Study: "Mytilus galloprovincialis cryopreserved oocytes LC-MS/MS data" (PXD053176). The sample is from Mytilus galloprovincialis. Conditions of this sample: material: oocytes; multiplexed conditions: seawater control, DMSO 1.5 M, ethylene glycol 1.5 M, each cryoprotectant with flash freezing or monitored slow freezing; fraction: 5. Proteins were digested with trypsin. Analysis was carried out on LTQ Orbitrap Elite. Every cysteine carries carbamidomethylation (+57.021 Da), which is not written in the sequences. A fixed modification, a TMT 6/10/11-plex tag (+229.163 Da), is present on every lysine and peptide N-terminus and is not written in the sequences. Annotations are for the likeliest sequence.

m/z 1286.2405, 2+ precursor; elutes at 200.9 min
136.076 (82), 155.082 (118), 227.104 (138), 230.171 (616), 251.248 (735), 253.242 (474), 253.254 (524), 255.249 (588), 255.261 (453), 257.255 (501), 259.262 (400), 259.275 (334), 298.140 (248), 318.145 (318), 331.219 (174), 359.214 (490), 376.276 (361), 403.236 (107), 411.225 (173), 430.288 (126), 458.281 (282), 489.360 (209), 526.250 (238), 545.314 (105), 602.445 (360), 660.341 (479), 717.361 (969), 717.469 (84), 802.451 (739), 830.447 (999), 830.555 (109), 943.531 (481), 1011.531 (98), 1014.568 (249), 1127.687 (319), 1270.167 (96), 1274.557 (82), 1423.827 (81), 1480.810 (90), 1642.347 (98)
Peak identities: y1 +K = 376.28, y2 +L = 489.36, y3 +I = 602.45, y4 +D = 717.47, y5 +L = 830.56, y8 +PEA = 1127.69, b1 +E = 359.21, b2 +V = 458.28, b3 +S = 545.31, b4 +D = 660.34, b5 +G = 717.36, b6 +I = 830.45, b7 +I = 943.53, b8 +A = 1014.57, a1 = 331.22, a2 = 430.29, a6 = 802.45, internal PG = 155.08, internal PE = 227.10, internal PEA = 298.14, internal PGY = 318.15, internal LPEA = 411.23, internal PEALD = 526.25, Y immonium = 136.08, intact tag = 230.17
Peptide matches: {"EVSDGIIAPGYLPEALDILK": 0.99}
Elemental formula: C113[13C]8H197N23[15N]2O35
Monoisotopic mass: 2570.4613 Da
Error: +2.0 ppm
Explained intensity: 64%
Cleavages seen: 14 of 19
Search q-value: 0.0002